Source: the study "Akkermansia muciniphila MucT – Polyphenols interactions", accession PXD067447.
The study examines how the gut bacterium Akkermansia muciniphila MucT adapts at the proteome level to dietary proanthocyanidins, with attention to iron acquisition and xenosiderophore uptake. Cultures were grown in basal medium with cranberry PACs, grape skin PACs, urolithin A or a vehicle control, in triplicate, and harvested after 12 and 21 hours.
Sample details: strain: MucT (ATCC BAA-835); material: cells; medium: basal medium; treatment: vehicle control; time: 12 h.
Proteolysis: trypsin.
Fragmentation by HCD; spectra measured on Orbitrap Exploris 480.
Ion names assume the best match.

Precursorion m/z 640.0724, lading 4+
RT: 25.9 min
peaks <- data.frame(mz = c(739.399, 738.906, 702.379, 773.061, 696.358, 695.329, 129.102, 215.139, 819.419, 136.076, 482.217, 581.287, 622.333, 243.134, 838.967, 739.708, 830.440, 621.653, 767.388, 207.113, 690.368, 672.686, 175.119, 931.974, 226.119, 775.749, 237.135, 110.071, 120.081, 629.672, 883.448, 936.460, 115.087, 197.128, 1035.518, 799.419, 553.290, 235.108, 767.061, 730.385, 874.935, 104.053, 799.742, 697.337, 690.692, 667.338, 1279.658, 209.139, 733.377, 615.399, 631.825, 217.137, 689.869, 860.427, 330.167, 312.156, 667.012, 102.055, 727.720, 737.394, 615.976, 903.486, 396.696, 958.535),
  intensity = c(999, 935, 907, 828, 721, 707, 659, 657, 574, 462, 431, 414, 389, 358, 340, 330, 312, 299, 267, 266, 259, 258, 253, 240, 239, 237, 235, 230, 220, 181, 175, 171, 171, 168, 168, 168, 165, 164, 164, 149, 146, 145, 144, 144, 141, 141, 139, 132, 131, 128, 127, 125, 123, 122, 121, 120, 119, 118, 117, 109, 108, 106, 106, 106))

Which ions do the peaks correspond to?
102.055 = imm E, 104.053 = imm M, 110.071 = imm H, 120.081 = imm F, 175.119 = y1, 197.128 = int. TL-H2O, 207.113 = int. SF-CO, 209.139 = a2, 215.139 = int. TL, 226.119 = int. PQ, 235.108 = int. SF, 237.135 = b2, 243.134 = int. LE, 396.696 = b8++, 482.217 = b5, 553.290 = a6, 581.287 = b6, 621.653 = y17+++, 631.825 = y11-NH3++, 667.338 = a7, 689.869 = y12++, 695.329 = b7, 702.379 = y6, 739.399 = y13++, 819.419 = y15++, 830.440 = y7, 874.935 = y16-NH3++, 883.448 = y16++, 931.974 = y17++, 958.535 = y8, 1279.658 = y11

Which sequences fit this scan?
#1 HVMGGVNPQGCVVSSFKQPSTLER (confident, 99%)

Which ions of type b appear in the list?
b2, b5, b6, b7 and b8.

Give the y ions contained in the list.
y1, y6, y7, y8, y11, y12, y13, y15, y16 and y17.

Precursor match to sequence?
The mass error is +1.1 ppm, as the calculated m/z is 640.0717.